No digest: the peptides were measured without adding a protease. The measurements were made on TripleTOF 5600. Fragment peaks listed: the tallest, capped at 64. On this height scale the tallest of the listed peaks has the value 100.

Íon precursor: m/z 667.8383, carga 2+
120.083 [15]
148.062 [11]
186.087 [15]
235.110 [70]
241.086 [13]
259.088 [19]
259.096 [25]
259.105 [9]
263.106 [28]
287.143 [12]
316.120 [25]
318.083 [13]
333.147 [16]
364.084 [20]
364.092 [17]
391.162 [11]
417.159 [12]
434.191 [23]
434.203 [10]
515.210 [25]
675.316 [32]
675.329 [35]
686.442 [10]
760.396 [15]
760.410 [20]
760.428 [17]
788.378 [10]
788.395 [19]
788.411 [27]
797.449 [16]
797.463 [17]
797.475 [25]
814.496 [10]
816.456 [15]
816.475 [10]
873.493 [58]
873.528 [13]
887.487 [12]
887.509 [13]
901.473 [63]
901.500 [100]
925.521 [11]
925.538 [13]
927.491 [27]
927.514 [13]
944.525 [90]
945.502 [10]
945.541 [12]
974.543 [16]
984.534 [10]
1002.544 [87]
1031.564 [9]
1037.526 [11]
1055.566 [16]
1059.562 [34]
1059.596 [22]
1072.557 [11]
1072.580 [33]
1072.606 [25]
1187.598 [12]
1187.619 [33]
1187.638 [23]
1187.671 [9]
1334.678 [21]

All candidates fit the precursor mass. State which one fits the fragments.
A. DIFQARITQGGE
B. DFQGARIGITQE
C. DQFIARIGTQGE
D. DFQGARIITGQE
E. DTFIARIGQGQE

Final answer: D, DFQGARIITGQE. Count the b and y ions that match: 4 for A, 11 for B, 9 for C, 15 for D and 5 for E.

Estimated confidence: confident, 99%
Interpreted peaks:
- immonium F, 120.083
- y1, 148.062
- QG internal, 186.087
- a2, 235.110
- y2-17, 259.096
- b2, 263.106
- y3-17, 316.120
- y3, 333.147
- b3, 391.162
- y4-17, 417.159
- y4, 434.191
- b6, 675.316
- a7, 760.410
- b7, 788.411
- y7, 816.456
- a8, 873.493
- y8, 887.487
- b8, 901.500
- y9-17, 927.491
- y9, 944.525
- y9 iso1, 945.541
- a9, 974.543
- b9-18, 984.534
- b9, 1002.544
- a10, 1031.564
- y10-17, 1055.566
- b10, 1059.562
- y10, 1072.580
- b11, 1187.619
- precursor, 1334.678